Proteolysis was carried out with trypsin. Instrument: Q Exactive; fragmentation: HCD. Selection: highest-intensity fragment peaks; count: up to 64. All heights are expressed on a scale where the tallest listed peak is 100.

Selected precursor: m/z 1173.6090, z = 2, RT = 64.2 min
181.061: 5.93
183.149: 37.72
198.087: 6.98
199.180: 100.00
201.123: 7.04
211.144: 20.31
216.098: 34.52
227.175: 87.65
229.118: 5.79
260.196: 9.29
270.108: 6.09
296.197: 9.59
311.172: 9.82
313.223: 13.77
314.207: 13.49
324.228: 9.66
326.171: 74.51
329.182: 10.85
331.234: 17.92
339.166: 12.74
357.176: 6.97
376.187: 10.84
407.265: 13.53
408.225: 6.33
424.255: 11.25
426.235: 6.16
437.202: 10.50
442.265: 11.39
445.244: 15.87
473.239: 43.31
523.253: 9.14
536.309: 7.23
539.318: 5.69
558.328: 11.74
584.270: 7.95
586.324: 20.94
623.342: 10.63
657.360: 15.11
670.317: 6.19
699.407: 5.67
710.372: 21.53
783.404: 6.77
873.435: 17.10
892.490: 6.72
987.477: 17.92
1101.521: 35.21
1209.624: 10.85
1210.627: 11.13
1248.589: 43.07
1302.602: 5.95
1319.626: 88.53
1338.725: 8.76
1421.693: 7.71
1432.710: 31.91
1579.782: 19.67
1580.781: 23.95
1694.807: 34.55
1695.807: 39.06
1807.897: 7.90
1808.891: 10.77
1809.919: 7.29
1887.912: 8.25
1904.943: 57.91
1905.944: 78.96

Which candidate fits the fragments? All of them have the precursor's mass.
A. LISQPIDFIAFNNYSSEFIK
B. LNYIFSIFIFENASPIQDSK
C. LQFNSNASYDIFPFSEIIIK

It's A: LISQPIDFIAFNNYSSEFIK. How many b and y ions match? 19 for A, 0 for B and 1 for C.

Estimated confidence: 0.99
Interpreted peaks:
260.196,y2
407.265,y3
536.309,y4
623.342,y5
710.372,y6
873.435,y7
987.477,y8
1101.521,y9
1248.589,y10
1319.626,y11
1432.710,y12
1579.782,y13
1694.807,y14
1807.897,y15
1904.943,y16
227.175,b2
314.207,b3
442.265,b4
539.318,b5
1302.602,y11-NH3
1887.912,y16-NH3
296.197,b3-H2O
424.255,b4-H2O
199.180,a2
183.149,internal-PI-CO
198.087,internal-SQ-H2O
201.123,internal-IS
211.144,internal-PI
216.098,internal-SQ
229.118,internal-ID
311.172,internal-ISQ-H2O
326.171,internal-PID
329.182,internal-ISQ
376.187,internal-IDF
426.235,internal-ISQP
473.239,internal-PIDF
586.324,internal-PIDFI
657.360,internal-PIDFIA
1580.781,y13 M+1
1695.807,y14 M+1
1808.891,y15 M+1
1905.944,y16 M+1